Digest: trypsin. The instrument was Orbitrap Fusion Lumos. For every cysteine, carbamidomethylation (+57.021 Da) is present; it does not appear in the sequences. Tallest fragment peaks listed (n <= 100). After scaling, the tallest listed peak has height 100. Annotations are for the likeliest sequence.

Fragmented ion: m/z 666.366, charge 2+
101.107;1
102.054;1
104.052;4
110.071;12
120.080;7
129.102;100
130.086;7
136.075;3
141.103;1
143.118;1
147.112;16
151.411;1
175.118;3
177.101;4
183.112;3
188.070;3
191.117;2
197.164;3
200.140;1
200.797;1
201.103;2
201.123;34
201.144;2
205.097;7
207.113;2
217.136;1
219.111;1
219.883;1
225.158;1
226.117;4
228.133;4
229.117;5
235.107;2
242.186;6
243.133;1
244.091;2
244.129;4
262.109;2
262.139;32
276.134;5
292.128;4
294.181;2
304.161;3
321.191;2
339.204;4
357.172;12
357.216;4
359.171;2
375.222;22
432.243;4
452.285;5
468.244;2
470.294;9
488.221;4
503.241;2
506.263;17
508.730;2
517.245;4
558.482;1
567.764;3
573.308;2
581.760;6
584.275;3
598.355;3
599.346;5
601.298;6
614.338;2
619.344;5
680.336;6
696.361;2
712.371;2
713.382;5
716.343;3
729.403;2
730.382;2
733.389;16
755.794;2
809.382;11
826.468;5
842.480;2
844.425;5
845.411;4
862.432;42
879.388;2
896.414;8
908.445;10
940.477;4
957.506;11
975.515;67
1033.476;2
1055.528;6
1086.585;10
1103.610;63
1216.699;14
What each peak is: y1-H2O (129.10), y8 (975.52), y9 (1103.61), y7 (862.43), a2 (201.12), y2 (262.14), y3 (375.22), y4 (506.26), y1 (147.11), y6 (733.39), y10 (1216.70), b8 (957.51), y9-NH3 (1086.59), b4 (470.29), y1-NH3 (130.09), internal-IK (242.19), b4-H2O (452.29), y7-H2O (844.43), b6 (713.38), b5 (599.35), y5 (619.34), b7 (826.47), b2 (229.12), immonium M (104.05), y2-H2O (244.13), y7-NH3 (845.41), internal-NL (228.13), b3 (357.22), b8-NH3 (940.48), b3-H2O (339.20), internal-EN (244.09), internal-NLM (359.17), b6-NH3 (696.36), internal-LE (243.13), internal-NL-CO (200.14), immonium K (101.11), immonium E (102.05)
Assignment: DIKLENLMLDK
Estimated probability: 85%
Next best: DLKLENLMLDK - 10%
The sequence fits with Ile and with Leu.
Modified residues: none | Bond coverage: 10 of 10 | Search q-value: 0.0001 | Observed mass: 1330.717 Da | Order not fixed by the main ion series: none